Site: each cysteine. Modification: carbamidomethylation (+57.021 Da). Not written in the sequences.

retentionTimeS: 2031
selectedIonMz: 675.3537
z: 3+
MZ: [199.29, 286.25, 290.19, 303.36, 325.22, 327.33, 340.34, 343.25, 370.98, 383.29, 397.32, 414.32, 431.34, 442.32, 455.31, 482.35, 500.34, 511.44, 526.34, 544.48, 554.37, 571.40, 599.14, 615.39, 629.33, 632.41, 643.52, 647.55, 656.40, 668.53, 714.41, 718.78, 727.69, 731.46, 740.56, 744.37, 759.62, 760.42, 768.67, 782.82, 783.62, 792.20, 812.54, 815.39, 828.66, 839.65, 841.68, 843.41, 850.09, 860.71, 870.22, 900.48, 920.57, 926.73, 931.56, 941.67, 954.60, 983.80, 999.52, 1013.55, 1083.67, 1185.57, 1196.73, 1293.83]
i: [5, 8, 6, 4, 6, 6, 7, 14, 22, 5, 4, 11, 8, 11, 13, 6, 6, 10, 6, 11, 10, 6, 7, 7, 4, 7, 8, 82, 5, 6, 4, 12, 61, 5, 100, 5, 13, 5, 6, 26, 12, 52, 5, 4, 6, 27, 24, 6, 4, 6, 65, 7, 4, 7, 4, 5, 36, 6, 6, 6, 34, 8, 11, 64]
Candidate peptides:
- GDLGVECPLEDVPVIQKR - firm
Formula: C87H146N24O29S; Calculated monoisotopic mass: 2023.0408 Da; Mass error: -0.8 ppm; Explained intensity: 75%; Cleavages seen: 15 of 17; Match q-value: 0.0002; Measured neutral mass: 2023.039 Da
Identified fragments: 740.56 -> y6+ | 647.55 -> y11++ | 870.22 -> y15++ | 1293.83 -> y11+ | 727.69 -> y12++ | 792.20 -> y13++ | 954.60 -> y8+ | 1083.67 -> y9+ | 839.65 -> y7+ | 841.68 -> y14++ | 370.98 -> y6++ | 343.25 -> b4+ | 718.78 -> y12-H2O++ or y12-NH3++ | 442.32 -> b5+ | 1196.73 -> y10+ | 414.32 -> y3-NH3+ or a5+ | 544.48 -> y4+ | 554.37 -> b6-NH3+ | 643.52 -> y5+ | 286.25 -> b3+ | 431.34 -> y3+ | 1185.57 -> b11+ | 926.73 -> y16++ | 599.14 -> y10++ | 571.40 -> b6+ | 325.22 -> b4-H2O+ | 731.46 -> b7+ | 303.36 -> y2+

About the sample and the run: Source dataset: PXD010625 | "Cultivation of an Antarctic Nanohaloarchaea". The protein sample was treated with trypsin for digestion. What were the spectra measured on? Orbitrap Fusion Lumos. The fragment scans are low resolution (about ±0.5 m/z).